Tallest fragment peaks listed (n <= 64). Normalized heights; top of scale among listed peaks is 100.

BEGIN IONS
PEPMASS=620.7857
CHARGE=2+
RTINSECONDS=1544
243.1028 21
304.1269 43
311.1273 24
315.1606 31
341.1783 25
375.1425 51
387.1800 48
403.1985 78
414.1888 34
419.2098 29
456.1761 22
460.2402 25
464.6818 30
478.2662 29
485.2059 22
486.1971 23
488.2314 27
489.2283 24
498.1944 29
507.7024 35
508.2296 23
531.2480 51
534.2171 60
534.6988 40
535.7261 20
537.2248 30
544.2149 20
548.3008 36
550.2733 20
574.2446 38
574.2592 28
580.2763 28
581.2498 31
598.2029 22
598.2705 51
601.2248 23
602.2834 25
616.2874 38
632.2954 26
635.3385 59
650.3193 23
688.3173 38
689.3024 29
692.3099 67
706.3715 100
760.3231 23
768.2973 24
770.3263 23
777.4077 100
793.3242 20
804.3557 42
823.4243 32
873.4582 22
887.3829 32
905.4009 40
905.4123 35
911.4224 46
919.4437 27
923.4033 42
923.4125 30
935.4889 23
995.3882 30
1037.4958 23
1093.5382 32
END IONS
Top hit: AYSVQTGDTLGE, 85%
Matched intensity: 20%
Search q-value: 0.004
Protein's organism: Caulobacter vibrioides
Measured neutral mass: 1239.557 Da
Residues the ladder does not order: A1-S3, V4-Q5, G7-D8, L10-E12
Annotation: 304.1269 = b3-H2O+ | 403.1985 = b4-H2O+ | 419.2098 = y4+ | 531.2480 = b5-H2O+ | 632.2954 = b6-H2O+ | 650.3193 = b6+ | 692.3099 = y7+ | 804.3557 = b8-H2O+ | 905.4009 = b9-H2O+ | 919.4437 = y9+ | 923.4125 = b9+

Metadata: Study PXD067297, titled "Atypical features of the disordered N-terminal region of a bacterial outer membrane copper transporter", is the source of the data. The sample was obtained from Caulobacter vibrioides NA1000. The sample: strain: NA1000; medium: PYE. enzyme=trypsin. Mass spectrometer used: timsTOF Pro.